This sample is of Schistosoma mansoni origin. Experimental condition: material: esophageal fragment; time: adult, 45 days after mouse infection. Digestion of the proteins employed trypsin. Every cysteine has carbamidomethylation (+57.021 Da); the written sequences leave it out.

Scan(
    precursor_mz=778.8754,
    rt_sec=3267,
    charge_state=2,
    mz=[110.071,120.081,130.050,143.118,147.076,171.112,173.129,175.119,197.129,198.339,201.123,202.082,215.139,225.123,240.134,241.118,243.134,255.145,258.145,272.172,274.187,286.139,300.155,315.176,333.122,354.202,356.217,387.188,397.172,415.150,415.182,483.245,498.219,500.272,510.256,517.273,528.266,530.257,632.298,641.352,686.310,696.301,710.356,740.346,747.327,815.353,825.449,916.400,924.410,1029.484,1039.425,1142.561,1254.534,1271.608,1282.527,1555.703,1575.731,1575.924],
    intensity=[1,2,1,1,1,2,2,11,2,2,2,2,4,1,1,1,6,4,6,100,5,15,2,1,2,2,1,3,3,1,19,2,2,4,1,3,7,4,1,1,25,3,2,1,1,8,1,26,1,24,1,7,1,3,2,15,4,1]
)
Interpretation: DGIEILTEPSDDPR
Estimated probability: 99%
Mods: none
Chemical formula: C65H105N17O27
Calculated mass: 1555.7366 Da
Share of listed intensity explained: 80%
Backbone bonds with an ion: 8 of 13
Protein: Titin (A0A5K4F423)
Residues: 8206-8219
Labelled peaks: int(GI-CO) = 143.12 | int(GI) = 171.11 | y1 = 175.12 | int(LT-H2O) = 197.13 | int(LT) = 215.14 | int(IE-H2O) = 225.12 | int(IE) = 243.13 | y2-NH3 = 255.15 | a3 = 258.15 | y2 = 272.17 | b3 = 286.14 | int(GIE) = 300.16 | int(IEI) = 356.22 | a4 = 387.19 | b4-H2O = 397.17 | b4 = 415.18 | a5 = 500.27 | b5-H2O = 510.26 | b5 = 528.27 | b6 = 641.35 | y6 = 686.31 | y7 = 815.35 | y8 = 916.40 | y9 = 1029.48 | y10 = 1142.56 | y11 = 1271.61